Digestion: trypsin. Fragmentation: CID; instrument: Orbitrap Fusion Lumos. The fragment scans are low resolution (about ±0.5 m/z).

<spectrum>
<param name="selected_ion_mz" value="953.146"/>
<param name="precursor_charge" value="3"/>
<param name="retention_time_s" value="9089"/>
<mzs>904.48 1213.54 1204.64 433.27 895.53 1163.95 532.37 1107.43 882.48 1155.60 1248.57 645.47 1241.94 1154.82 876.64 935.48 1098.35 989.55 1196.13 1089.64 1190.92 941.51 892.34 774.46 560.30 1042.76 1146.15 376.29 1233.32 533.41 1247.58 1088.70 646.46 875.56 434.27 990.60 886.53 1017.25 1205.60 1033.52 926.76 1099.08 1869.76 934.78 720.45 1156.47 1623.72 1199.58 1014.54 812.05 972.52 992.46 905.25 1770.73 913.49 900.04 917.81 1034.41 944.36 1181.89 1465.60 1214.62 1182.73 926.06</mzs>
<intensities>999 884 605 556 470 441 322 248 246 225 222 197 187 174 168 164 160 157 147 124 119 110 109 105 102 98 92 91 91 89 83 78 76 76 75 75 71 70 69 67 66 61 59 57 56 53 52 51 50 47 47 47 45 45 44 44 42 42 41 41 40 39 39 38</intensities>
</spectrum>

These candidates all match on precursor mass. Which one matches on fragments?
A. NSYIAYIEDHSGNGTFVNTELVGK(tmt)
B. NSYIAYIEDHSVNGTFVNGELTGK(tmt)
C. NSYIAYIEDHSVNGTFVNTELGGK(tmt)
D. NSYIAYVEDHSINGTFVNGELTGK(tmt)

Which one? A, NSYIAYIEDHSGNGTFVNTELVGK(tmt).

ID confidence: 99%
Ions assigned: y1 376.29 | y2 433.27 | y2 M+1 434.27 | y3 532.37 | y3 M+1 533.41 | y4 645.47 | y4 M+1 646.46 | y5 774.46 | b15(2+) 812.05 | y6 875.56 | b16-18(2+) 876.64 | b17-18(2+) 926.06 | b17(2+) 934.78 | y7-17 972.52 | y7 989.55 | y7 M+1 990.60 | y17(2+) 1017.25 | b19-18(2+) 1033.52 | b19(2+) 1042.76 | y8 1088.70 | b20-18(2+) or b20-17(2+) 1098.35 | b20(2+) 1107.43 | y19-18(2+) 1146.15 | b21(2+) 1163.95 | y20(2+) 1190.92 | b22(2+) 1213.54 | b23(2+) 1241.94 | y21(2+) 1247.58